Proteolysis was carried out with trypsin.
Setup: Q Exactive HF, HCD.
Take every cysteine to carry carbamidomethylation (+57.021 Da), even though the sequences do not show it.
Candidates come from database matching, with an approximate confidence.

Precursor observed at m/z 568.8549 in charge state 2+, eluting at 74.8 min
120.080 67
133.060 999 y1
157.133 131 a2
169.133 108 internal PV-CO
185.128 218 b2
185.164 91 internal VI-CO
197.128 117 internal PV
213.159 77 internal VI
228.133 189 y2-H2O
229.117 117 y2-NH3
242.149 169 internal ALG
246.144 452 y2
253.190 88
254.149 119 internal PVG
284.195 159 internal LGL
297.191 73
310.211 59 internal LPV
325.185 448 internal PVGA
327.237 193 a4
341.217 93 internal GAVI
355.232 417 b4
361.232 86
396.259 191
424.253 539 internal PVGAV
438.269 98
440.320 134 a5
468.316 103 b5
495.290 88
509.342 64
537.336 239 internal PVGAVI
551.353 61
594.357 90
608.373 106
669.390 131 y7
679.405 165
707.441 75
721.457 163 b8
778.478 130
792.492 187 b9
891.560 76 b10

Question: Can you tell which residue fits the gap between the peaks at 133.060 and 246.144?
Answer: Taking the difference yields 113.084, in agreement with leucine or isoleucine (L/I), residue mass 113.084.

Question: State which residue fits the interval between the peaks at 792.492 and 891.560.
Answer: The residue matching the gap of 99.068 is valine (V), residue mass 99.068.

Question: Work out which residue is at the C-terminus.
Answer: N, that is, asparagine.

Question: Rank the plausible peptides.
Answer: IALGLPVGAVIN
Certainty: 0.98